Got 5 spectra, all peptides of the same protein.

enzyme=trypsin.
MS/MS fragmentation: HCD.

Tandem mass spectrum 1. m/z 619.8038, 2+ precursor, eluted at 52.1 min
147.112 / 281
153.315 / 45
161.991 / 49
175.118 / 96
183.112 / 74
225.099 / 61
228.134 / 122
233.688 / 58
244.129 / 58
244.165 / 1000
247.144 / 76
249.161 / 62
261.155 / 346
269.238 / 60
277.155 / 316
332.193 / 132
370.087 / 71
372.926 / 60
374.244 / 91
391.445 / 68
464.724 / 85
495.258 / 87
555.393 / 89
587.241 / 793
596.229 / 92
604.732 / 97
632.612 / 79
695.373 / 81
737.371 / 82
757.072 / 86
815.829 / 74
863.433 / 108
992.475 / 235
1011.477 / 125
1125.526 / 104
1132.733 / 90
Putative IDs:
  INNSDSLYANK: 0.99
Matched peaks:
* 147.11 = y1+
* 261.16 = y2+
* 332.19 = y3+
* 495.26 = y4+
* 695.37 = y6+
* 1011.48 = y9+
* 1125.53 = y10+
* 228.13 = b2+
* 244.13 = y2-NH3+

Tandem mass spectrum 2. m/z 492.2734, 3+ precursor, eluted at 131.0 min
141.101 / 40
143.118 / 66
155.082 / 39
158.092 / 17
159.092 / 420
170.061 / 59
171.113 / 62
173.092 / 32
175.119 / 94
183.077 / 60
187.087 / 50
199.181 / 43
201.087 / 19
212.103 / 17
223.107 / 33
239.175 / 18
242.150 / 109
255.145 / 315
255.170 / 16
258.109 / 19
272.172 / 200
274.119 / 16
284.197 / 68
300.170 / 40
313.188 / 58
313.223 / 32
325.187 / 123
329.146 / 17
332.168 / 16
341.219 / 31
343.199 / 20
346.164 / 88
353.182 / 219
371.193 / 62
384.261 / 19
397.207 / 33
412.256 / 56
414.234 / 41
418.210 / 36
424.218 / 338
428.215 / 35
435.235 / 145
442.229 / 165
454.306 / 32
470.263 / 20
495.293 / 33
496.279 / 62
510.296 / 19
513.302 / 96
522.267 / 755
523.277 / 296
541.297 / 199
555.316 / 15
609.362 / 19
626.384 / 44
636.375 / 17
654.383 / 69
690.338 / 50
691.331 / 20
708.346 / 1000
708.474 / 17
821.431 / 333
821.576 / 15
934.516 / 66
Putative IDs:
  EAGLAVIIWSYPR: 0.99
Matched peaks:
* 175.12 = y1+
* 272.17 = y2+
* 435.24 = y3+
* 522.27 = y4+
* 708.35 = y5+
* 821.43 = y6+
* 934.52 = y7+
* 609.36 = y10++
* 201.09 = b2+
* 258.11 = b3+
* 371.19 = b4+
* 442.23 = b5+
* 541.30 = b6+
* 654.38 = b7+
* 158.09 = y1-NH3+
* 255.15 = y2-NH3+
* 418.21 = y3-NH3+
* 690.34 = y5-H2O+
* 346.16 = y5-NH3++
* 183.08 = b2-H2O+
* 353.18 = b4-H2O+
* 424.22 = b5-H2O+
* 636.38 = b7-H2O+
* 173.09 = a2+
* 343.20 = a4+
* 414.23 = a5+
* 513.30 = a6+
* 626.38 = a7+
* 143.12 = internal-GL-CO
* 171.11 = internal-GL
* 242.15 = internal-AGL
* 274.12 = internal-WS
* 284.20 = internal-LAV
* 300.17 = internal-IW
* 313.19 = internal-AGLA
* 341.22 = internal-GLAV
* 159.09 = imm. W

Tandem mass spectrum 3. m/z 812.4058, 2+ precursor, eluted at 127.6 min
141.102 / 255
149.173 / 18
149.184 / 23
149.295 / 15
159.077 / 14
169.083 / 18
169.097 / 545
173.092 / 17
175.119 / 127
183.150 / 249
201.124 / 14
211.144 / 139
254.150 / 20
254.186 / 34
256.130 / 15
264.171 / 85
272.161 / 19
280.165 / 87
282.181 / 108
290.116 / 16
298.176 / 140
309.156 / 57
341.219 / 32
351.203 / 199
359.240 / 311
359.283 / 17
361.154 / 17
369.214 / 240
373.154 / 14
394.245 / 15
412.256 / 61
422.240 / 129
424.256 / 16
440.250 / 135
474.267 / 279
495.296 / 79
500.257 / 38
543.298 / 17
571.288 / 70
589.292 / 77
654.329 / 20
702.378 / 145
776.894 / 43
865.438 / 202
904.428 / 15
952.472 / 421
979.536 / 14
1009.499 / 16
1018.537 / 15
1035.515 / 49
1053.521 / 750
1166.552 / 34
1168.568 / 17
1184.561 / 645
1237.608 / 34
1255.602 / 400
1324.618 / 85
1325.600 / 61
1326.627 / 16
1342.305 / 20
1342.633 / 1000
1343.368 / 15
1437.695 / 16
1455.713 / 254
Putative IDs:
  APISAMTSYIDDALR: 0.99
Matched peaks:
* 175.12 = y1+
* 359.24 = y3+
* 474.27 = y4+
* 589.29 = y5+
* 702.38 = y6+
* 865.44 = y7+
* 952.47 = y8+
* 1053.52 = y9+
* 1184.56 = y10+
* 1255.60 = y11+
* 1342.63 = y12+
* 1455.71 = y13+
* 776.89 = y14++
* 169.10 = b2+
* 282.18 = b3+
* 369.21 = b4+
* 440.25 = b5+
* 571.29 = b6+
* 1035.52 = b10+
* 1166.55 = y10-H2O+
* 1324.62 = y12-H2O+
* 1325.60 = y12-NH3+
* 1437.70 = y13-H2O+
* 264.17 = b3-H2O+
* 351.20 = b4-H2O+
* 422.24 = b5-H2O+
* 654.33 = b7-H2O+
* 904.43 = b9-H2O+
* 141.10 = a2+
* 254.19 = a3+
* 341.22 = a4+
* 412.26 = a5+
* 543.30 = a6+
* 159.08 = internal-SA
* 183.15 = internal-PI-CO
* 201.12 = internal-IS
* 211.14 = internal-PI
* 254.15 = internal-ISA-H2O
* 272.16 = internal-ISA
* 280.17 = internal-PIS-H2O
* 290.12 = internal-SAM
* 298.18 = internal-PIS
* 500.26 = internal-PISAM

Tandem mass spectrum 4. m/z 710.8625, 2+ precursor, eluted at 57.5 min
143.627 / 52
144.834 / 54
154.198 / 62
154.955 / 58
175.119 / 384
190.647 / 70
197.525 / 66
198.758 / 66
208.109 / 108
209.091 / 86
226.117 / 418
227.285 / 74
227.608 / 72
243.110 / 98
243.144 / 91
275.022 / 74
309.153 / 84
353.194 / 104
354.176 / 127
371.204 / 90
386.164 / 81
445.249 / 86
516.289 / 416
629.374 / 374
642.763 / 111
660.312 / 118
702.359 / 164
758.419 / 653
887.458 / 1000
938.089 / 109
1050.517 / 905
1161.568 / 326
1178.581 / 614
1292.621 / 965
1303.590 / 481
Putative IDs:
  KNQYEEIAQAAR: 0.99
Matched peaks:
* 175.12 = y1+
* 445.25 = y4+
* 516.29 = y5+
* 629.37 = y6+
* 758.42 = y7+
* 887.46 = y8+
* 1050.52 = y9+
* 1178.58 = y10+
* 1292.62 = y11+
* 243.14 = b2+
* 371.20 = b3+
* 226.12 = b2-NH3+
* 353.19 = b3-H2O+
* 354.18 = b3-NH3+
* 243.11 = internal-NQ

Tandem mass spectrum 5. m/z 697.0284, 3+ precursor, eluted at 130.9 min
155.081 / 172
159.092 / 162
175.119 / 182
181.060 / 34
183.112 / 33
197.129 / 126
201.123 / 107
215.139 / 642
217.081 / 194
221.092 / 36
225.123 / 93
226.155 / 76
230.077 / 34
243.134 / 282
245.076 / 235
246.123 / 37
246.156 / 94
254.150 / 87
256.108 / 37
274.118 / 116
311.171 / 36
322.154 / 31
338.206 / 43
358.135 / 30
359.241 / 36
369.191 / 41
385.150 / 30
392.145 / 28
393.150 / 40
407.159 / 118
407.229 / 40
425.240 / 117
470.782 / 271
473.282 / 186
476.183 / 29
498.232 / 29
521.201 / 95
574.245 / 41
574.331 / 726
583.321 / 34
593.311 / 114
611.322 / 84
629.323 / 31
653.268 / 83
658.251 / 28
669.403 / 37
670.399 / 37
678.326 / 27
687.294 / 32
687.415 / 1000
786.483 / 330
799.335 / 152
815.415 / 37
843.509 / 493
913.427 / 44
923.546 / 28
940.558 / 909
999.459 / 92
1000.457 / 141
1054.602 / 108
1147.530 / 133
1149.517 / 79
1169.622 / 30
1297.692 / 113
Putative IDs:
  EILSWYGADNPGVLTNLAR: 0.99
Matched peaks:
* 175.12 = y1+
* 246.16 = y2+
* 359.24 = y3+
* 473.28 = y4+
* 574.33 = y5+
* 687.42 = y6+
* 786.48 = y7+
* 843.51 = y8+
* 940.56 = y9+
* 470.78 = y9++
* 1054.60 = y10+
* 1169.62 = y11+
* 1297.69 = y13+
* 243.13 = b2+
* 1149.52 = b10+
* 669.40 = y6-H2O+
* 225.12 = b2-H2O+
* 338.21 = b3-H2O+
* 425.24 = b4-H2O+
* 611.32 = b5-H2O+
* 215.14 = a2+
* 155.08 = internal-PG
* 183.11 = internal-LS-H2O
* 201.12 = internal-LS
* 221.09 = internal-YG
* 230.08 = internal-DN
* 246.12 = internal-SW-CO
* 254.15 = internal-PGV
* 256.11 = internal-SW-H2O
* 274.12 = internal-SW
* 358.14 = internal-GADN
* 407.16 = internal-YGAD
* 159.09 = imm. W

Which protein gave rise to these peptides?
fructose-bisphosphate aldolase (B9G79_07520, A0A1Z3N7L0, Bdellovibrio bacteriovorus).

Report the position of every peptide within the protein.
EILSWYGADNPGVLTNLAR (7-25), INNSDSLYANK (103-113), APISAMTSYIDDALR (114-128), KNQYEEIAQAAR (146-157), EAGLAVIIWSYPR (161-173).

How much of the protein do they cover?
70 of 307 residues; coverage 23%.